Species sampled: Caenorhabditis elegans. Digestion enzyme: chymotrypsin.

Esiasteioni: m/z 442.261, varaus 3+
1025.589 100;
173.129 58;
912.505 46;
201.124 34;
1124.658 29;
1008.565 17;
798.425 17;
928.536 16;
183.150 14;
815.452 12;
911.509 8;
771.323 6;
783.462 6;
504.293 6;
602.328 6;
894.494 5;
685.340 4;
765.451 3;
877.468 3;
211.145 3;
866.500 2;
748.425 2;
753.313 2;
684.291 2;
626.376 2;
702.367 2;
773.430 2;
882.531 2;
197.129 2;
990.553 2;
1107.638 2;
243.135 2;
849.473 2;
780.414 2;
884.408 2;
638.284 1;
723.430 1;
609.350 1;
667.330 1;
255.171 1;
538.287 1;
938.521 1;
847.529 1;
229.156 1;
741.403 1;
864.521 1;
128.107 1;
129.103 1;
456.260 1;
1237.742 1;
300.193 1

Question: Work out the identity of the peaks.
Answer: y5 602.328, y7 815.452, y8 928.536, y9 1025.589, y10 1124.658, y11 1237.742, b2 201.124, b3 300.193, y2-18 243.135, y6-17 741.403, y7-17 798.425, y8-17 911.509, y8-17^2 456.260, y9-17 1008.565, y9-18^2 504.293, y10-17 1107.638, a2 173.129, int PI-28 183.150, int VP 197.129, int PI 211.145, int PIGRGQ 609.350

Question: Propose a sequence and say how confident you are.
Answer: SLVPIGRGQREL
Probability correct: 99%